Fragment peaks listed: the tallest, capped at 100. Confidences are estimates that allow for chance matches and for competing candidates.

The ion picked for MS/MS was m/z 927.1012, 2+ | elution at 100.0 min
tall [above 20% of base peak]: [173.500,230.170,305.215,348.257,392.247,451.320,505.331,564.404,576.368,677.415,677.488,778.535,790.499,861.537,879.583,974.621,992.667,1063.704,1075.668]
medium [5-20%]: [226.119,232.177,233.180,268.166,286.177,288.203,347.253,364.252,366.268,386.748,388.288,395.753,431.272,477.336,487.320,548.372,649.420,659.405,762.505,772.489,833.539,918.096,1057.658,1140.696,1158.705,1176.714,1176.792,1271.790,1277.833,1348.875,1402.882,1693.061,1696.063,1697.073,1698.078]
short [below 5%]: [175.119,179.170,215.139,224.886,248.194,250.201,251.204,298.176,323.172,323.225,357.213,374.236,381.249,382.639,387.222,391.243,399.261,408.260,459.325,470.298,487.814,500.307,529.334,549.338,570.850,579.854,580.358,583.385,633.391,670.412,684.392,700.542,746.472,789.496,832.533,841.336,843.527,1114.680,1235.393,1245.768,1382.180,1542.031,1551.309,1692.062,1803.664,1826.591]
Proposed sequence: [+304.2071]-SIATLAITTLLK[+304.2071]
How sure: 99%
PTMs: a TMTpro tag on the N-terminus and a TMTpro tag on K12; Share of listed intensity explained: 70%; Bonds covered: 11 of 11; Observed mass: 1852.188 Da
Ion assignments: 861.54 b6, 451.32 y1, 677.42 b4, 576.37 b3, 392.25 b1, 790.50 b5, 564.40 y2, 879.58 y5, 974.62 b7, 505.33 b2, 1063.70 y7, 677.49 y3, 778.54 y4, 992.67 y6, 1075.67 b8, 305.22 cleaved tag, 772.49 b5-H2O, 1158.71 b9-H2O, 477.34 a2, 659.41 b4-H2O, 364.25 a1, 1176.79 y8, 1057.66 b8-H2O, 918.10 precursor-H2O^2+, 1277.83 y9, 1271.79 b10-H2O, 762.51 a5, 268.17 internal IAT-H2O, 487.32 b2-H2O, 649.42 a4, 1402.88 b11, 1348.88 y10, 1176.71 b9, 286.18 internal IAT, 833.54 a6, 548.37 a3, 215.14 internal TL, 357.21 internal ATLA, 387.22 internal AITT, 399.26 internal IATL, 843.53 b6-H2O

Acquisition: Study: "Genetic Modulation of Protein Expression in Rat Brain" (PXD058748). Derived from Rattus norvegicus. Sample conditions: material: whole brain. Proteolysis: trypsin. Spectra were acquired by HCD fragmentation; the instrument was Orbitrap Fusion.